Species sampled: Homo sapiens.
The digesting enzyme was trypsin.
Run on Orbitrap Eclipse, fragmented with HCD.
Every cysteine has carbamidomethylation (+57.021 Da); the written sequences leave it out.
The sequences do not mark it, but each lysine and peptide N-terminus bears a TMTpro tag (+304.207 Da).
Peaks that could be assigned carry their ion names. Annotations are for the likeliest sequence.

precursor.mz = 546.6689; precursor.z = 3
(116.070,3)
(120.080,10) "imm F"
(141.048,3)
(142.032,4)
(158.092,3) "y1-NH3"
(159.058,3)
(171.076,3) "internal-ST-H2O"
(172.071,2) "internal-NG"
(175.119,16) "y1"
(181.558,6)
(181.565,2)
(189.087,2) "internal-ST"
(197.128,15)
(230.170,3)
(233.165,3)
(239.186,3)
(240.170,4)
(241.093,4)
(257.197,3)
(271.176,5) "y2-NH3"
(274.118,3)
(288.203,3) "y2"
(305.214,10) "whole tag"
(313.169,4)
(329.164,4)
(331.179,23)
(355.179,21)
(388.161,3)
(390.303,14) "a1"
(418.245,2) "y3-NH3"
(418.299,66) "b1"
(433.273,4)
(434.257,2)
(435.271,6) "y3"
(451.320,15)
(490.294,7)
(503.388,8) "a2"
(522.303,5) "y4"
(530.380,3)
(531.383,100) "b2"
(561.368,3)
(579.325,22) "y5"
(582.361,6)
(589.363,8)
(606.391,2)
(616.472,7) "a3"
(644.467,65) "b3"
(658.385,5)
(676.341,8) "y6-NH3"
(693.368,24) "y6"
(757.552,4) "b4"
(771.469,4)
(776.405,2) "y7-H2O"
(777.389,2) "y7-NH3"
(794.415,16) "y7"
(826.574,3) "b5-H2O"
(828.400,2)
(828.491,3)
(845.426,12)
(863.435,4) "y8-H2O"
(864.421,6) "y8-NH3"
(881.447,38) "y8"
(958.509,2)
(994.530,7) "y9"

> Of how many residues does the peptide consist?
Peptide length = 12 residues.

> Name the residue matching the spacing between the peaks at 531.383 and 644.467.
The gap is 113.084, which matches leucine or isoleucine (L/I), residue mass 113.084.

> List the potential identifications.
LILISTNGSFIR
Probability correct: 99%
Other candidates: none

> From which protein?
WD repeat-containing protein 82 (WDR82, Q6UXN9), residues 208 to 219.

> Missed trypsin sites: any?
Count: 0.

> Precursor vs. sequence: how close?
Using the theoretical m/z of 546.6685, one obtains an error of +0.7 ppm.

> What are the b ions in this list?
b1, b2, b3 and b4.